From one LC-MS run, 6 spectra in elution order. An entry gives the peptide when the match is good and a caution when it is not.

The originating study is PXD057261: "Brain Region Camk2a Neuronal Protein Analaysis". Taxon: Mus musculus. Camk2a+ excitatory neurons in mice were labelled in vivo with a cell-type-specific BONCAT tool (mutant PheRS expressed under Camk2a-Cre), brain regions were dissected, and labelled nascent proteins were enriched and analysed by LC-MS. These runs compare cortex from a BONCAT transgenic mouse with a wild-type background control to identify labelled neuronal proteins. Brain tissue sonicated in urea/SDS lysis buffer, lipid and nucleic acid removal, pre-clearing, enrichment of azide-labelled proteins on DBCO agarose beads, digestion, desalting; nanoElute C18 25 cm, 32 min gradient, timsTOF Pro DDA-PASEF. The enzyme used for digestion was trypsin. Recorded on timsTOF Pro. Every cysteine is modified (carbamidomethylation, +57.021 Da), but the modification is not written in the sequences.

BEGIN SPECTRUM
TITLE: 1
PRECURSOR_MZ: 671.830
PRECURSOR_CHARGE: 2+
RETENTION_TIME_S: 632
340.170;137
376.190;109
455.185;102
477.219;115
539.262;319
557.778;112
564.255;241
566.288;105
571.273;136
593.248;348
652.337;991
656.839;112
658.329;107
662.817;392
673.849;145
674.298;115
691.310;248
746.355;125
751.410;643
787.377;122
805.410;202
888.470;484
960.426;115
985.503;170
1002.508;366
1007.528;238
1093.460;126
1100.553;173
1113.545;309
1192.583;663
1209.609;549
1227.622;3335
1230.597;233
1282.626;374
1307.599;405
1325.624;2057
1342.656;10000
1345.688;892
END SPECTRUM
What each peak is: y3 +SNR 376.190, y4 +Y 539.262, y5 +L 652.337, y6 +V 751.410, y7 +H 888.470, y8 +N 1002.508, y10 +PQ 1227.622, b4 455.185, b6 +HV 691.310, y8-NH3 985.503, y9-NH3 1113.545, y10-H2O 1209.609, b6-NH3 674.298, b7-NH3 787.377, parent-H2O++ 662.817, internal PQNH 477.219
Peptide: DPQNHVLYSNR - 99%
Modified residues: none
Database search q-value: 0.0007
Protein: Stress-induced-phosphoprotein 1 (Stip1, Q60864)
Residues: 34-44
Measured neutral mass: 1341.645 Da
Termini: one end was not made by the enzyme

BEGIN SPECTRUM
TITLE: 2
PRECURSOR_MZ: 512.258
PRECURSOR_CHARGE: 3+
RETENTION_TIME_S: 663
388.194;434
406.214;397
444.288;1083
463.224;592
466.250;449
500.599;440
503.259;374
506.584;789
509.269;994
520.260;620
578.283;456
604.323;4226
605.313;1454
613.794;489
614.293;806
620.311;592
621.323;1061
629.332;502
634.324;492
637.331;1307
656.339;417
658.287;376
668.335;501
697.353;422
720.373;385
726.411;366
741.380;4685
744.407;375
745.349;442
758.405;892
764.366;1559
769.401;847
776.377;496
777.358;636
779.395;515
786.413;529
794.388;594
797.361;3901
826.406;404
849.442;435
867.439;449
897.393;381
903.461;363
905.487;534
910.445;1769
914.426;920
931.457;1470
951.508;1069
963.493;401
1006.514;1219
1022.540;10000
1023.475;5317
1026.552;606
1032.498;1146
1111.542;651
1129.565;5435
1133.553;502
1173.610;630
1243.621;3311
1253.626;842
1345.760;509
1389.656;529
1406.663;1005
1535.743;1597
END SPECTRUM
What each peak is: y4 444.288, y5 +C 604.323, y6 +H 741.380, y8 +TW[Trp->Kynurenin] 1032.498, y9 +P 1129.565, y10 +N 1243.621, y11 +Y 1406.663, b3 +KYN 406.214, b4 +P 503.259, b6 +TW[Trp->Kynurenin] 794.388, b7 +H 931.457, y9-H2O 1111.542, y10-NH3++ 613.794, y11-NH3 1389.656, b3-H2O 388.194, b6-H2O 776.377, b6-NH3 777.358, b7-NH3 914.426, parent-NH3+++ 506.584
Peptide: KYNPTW[Trp->Kynurenin]HCIVGR - 90%
Modified residues: oxidation to kynurenine on W6
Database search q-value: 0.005
Measured neutral mass: 1533.752 Da

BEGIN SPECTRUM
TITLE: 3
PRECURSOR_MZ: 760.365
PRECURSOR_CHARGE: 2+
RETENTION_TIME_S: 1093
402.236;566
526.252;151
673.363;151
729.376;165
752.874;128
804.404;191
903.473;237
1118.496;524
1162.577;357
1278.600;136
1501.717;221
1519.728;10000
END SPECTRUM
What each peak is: y4 402.236, y6 +RD 673.363, y7 +M 804.404, y8 +V 903.473, y10 +CV 1162.577, b9 1118.496, parent 1519.728
Peptide: [Formyl]-LTDCVVMRDPASK - 35%; something unlisted - 65%
Measured neutral mass: 1518.715 Da

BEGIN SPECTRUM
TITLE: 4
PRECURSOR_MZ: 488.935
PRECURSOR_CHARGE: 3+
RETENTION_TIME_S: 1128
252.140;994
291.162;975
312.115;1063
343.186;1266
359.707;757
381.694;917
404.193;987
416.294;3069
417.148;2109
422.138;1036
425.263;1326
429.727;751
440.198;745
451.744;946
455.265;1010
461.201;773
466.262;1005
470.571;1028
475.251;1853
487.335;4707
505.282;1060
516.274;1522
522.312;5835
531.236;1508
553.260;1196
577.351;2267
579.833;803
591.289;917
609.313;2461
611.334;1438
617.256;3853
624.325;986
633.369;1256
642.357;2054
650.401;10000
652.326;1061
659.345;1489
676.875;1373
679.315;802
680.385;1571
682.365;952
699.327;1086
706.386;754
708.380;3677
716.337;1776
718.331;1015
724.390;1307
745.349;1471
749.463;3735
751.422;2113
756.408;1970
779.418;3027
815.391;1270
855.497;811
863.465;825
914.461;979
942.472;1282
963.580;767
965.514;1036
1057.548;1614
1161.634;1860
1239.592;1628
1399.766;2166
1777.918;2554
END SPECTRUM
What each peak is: y3 +LKR 416.294, y4 +A 487.335, y5 +Y 650.401, y6 +V 749.463, y12++ 682.365, b6 617.256, b7 +V 716.337, b8 +V 815.391, y5-NH3 633.369, y11-NH3++ 624.325, b6-CH4SO 553.260, b7-CH4SO 652.326, b9-CH4SO 914.461
Peptide: TVTAM[Oxidation]D[Dehydrated]VVYALKR - 40%; TVT[Dehydrated]AM[Oxidation]DVVYALKR - 35%; T[Dehydrated]VTAM[Oxidation]DVVYALKR - 10%
Measured neutral mass: 1463.783 Da

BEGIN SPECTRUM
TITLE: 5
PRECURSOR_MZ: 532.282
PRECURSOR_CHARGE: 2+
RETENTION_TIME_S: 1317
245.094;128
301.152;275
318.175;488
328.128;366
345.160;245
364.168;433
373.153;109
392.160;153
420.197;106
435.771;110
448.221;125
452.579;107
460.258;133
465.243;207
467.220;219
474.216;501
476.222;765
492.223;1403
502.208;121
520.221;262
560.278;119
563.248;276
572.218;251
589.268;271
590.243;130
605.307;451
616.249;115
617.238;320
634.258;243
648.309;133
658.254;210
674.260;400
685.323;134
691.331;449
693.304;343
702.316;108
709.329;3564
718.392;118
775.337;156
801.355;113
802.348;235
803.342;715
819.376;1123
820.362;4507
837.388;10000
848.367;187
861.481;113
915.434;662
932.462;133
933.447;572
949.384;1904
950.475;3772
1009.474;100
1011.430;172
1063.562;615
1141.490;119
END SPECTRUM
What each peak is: y3 +NGK 318.175, y4 +F 465.243, y6 +D[Dehydrated]F 709.329, y7 +Q 837.388, y8 +L 950.475, y3-NH3 301.152, y4-NH3 448.221, y6-H2O 691.331, y7-H2O 819.376, y7-NH3 820.362, y8-H2O 932.462, y8-NH3 933.447, y8-NH3++ 467.220, parent 1063.562, internal D[Dehydrated]F 245.094, internal QD[Dehydrated]F 373.153, internal D[Dehydrated]FF 392.160, internal QD[Dehydrated]FF 520.221
Peptide: LLQD[Dehydrated]FFNGK - 90%
Modified residues: dehydration on D4
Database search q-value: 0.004
Measured neutral mass: 1062.549 Da

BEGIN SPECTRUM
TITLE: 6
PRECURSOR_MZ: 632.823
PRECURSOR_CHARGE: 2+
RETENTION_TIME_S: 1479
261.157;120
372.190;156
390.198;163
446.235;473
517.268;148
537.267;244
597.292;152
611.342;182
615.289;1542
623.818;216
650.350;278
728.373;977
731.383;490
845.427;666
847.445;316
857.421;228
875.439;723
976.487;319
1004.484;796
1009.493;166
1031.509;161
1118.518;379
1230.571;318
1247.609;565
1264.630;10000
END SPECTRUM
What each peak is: y2 +NK 261.157, y3 +E 390.198, y4 +F 537.267, y5 +L 650.350, y8 +PFD 1009.493, b5 615.289, b6 +L 728.373, b7 +F 875.439, b8 +E 1004.484, b9 +N 1118.518, y3-H2O 372.190, a7 847.445, a8 976.487, parent-H2O++ 623.818, parent 1264.630
Peptide: [Formyl]-RAPFDLFENK - 80%; something unlisted - 20%
Measured neutral mass: 1263.631 Da